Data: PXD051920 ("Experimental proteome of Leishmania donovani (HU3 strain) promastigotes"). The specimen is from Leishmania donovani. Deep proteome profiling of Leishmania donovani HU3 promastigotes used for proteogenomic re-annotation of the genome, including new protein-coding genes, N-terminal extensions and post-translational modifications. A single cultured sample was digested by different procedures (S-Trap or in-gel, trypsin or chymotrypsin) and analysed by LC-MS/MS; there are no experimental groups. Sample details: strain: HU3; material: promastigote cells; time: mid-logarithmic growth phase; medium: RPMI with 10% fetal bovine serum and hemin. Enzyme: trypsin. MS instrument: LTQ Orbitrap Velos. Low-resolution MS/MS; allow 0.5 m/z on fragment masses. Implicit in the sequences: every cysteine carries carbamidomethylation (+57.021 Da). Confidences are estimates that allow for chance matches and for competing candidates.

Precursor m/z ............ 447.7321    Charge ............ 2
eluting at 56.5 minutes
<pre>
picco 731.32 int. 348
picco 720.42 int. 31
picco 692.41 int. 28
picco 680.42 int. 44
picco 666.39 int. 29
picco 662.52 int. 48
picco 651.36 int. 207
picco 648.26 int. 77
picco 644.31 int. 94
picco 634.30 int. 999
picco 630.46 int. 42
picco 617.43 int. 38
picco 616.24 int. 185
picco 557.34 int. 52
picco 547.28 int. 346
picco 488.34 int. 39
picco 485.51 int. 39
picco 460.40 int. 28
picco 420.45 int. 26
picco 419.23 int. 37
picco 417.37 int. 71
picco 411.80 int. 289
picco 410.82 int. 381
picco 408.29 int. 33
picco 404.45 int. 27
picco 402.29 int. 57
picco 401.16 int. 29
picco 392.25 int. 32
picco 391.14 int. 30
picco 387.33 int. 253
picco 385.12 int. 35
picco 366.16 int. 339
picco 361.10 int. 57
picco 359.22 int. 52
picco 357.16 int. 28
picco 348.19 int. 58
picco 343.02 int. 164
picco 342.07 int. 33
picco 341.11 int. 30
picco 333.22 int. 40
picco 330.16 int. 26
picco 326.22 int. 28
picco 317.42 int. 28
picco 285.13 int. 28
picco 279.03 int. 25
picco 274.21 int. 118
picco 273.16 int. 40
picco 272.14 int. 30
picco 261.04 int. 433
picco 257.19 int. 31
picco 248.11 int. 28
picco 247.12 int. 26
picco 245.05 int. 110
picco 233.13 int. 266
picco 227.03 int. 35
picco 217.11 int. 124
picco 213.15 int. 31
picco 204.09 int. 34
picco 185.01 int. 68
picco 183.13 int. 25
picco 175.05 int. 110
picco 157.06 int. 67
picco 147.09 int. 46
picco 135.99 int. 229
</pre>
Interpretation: YPSCIVR (very high, 99%)
PTMs: only the fixed ones
Elemental formula: C39H63N11O11S
Calculated mass: 893.4429 Da
Error: +7.5 ppm
Share of listed intensity explained: 53%
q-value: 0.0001
Neutral mass: 893.450 Da
Order not fixed by the main ion series: none
Marked peaks: y1-18 at 157.06, y1 at 175.05, a2 at 233.13, b2 at 261.04, y2 at 274.21, b3-18 at 330.16, b3 at 348.19, y6(2+) at 366.16, y3 at 387.33, y4 at 547.28, y5-18 at 616.24, y5-18 13C at 617.43, y5 at 634.30, b6 at 720.42, y6 at 731.32